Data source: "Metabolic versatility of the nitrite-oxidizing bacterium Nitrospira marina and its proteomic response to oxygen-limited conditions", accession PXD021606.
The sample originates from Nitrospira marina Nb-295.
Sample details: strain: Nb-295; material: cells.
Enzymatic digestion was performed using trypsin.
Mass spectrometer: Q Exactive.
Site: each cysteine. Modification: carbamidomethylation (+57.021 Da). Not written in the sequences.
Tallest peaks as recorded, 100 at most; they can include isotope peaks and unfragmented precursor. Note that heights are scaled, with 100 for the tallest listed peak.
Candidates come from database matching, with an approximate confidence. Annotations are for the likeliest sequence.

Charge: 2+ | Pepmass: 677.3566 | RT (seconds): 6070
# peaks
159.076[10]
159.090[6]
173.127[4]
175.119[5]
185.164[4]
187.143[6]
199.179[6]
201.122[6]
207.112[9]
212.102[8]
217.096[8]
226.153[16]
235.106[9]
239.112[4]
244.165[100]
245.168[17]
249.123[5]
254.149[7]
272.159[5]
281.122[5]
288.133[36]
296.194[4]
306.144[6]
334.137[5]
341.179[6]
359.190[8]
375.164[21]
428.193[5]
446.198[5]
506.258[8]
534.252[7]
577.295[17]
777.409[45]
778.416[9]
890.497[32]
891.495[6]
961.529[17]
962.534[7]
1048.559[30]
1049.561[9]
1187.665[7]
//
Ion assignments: y2 (244.165), b8 (777.409), b3-H2O (288.133), y8 (890.497), y10 (1048.559), b4-H2O (375.164), y2 13C (245.168), y9 (961.529), b6 (577.295), y2-H2O (226.153), b2 (159.076), b8 13C (778.416), internal SF-CO (207.112), internal SF (235.106), y10 13C (1049.561), y4 (506.258), y3 (359.190), internal SF-H2O (217.096), y9 13C (962.534), internal SAI-H2O (254.149), y8 13C (891.495), y3-H2O (341.179), internal IS (201.122), b3 (306.144), b5-H2O (446.198), internal AFD (334.137), internal SAI (272.159), internal IS-CO (173.127)
Putative IDs:
- ASFSAISLAFDPK (firm, 99%)
Modified residues: none; Formula: C63H96N14O19; Monoisotopic mass: 1352.6976 Da; Explained intensity: 86%; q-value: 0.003; Source protein: Plastocyanin-like domain-containing protein (NITMOv2_2863, A0A0K2GEI6); Measured neutral mass: 1352.699 Da